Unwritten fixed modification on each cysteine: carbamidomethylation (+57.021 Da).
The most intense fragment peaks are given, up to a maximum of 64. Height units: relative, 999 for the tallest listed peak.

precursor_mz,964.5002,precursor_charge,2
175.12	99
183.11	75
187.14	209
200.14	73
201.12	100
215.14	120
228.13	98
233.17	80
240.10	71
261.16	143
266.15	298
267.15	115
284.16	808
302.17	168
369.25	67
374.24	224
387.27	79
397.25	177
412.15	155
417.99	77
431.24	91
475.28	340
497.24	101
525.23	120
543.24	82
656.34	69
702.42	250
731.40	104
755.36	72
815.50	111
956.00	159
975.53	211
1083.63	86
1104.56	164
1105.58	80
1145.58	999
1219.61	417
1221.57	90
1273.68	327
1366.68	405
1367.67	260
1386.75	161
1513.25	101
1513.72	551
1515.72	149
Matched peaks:
  183.11 b2-H2O
  187.14 TI-CO internal
  200.14 IN-CO internal
  201.12 b2
  215.14 TI internal
  228.13 IN internal
  233.17 IF-CO internal
  261.16 IF internal
  284.16 b3-H2O
  302.17 b3
  374.24 y3
  397.25 b4-H2O
  475.28 y4
  702.42 y6
  815.50 y7
  975.53 y8
  1104.56 y9
  1219.61 y10
  1366.68 y11
  1513.72 y12
Call: LSTIFFDECINITNLK, probability 99%
Monoisotopic mass: 1926.9761 Da
Precursor mass error: +5.1 ppm
Share of listed intensity explained: 54%
Bond coverage: 11 of 15

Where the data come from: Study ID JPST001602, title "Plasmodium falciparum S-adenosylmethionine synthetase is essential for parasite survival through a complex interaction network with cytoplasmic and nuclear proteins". Biotin labelling (50 µM); streptavidin bead enrichment; SP3 tryptic digestion; nanoLC on HSS-T3 C18 with a 40-min gradient; Orbitrap Exploris 480 positive-mode DDA Top10; label-free quantification in MaxQuant; three technical replicates. The sample: organism: Plasmodium falciparum; strain: NF54; extract: streptavidin pull-down of biotinylated proteins; method: nanoLC-MS/MS Orbitrap Exploris 480 DDA positive mode. The proteins had been digested by trypsin. Spectra were acquired by HCD fragmentation.